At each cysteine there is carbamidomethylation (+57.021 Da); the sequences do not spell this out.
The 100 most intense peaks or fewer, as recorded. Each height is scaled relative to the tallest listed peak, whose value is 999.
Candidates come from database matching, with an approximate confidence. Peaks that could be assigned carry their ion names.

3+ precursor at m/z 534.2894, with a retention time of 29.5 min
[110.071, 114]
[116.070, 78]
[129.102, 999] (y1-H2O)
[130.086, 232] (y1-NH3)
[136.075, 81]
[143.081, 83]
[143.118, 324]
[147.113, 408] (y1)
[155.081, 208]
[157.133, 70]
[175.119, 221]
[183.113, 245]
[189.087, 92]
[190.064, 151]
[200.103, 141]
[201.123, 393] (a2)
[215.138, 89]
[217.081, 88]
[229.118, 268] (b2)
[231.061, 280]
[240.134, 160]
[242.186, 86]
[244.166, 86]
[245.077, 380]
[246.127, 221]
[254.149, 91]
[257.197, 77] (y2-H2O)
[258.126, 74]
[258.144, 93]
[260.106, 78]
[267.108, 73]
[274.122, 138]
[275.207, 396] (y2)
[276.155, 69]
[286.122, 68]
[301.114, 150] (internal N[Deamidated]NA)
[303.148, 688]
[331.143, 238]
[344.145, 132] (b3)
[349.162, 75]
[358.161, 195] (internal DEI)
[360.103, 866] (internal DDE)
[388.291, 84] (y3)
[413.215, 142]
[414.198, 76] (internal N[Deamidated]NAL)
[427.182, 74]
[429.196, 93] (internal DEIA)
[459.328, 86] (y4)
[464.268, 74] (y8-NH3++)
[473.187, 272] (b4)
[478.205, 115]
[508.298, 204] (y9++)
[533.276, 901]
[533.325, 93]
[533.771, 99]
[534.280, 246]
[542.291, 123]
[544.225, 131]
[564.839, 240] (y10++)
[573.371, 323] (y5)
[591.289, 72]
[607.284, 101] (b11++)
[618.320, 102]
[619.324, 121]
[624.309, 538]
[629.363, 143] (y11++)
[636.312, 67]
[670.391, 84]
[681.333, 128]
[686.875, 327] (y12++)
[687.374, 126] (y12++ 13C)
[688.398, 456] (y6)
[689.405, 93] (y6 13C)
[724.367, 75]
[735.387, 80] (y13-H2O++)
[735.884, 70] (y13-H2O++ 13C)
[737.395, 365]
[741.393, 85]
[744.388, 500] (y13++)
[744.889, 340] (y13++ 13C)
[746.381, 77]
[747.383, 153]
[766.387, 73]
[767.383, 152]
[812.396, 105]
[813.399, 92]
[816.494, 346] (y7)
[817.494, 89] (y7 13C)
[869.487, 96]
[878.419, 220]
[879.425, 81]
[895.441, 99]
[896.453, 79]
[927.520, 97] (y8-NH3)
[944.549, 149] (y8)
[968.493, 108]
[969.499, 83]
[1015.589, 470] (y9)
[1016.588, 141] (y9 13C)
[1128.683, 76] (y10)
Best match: LDDEIAQKN[Deamidated]NALKK
Conf.: almost certain
Modified residues: deamidation on N9 | Error: -0.3 ppm | Backbone bonds with an ion: 13 of 13 | Observed mass: 1599.846 Da

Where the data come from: This one is from Homo sapiens. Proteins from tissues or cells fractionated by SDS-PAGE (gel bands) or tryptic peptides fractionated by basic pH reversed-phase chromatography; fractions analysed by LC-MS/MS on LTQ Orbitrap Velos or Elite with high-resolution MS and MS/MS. Proteolysis was carried out with trypsin. These are HCD spectra.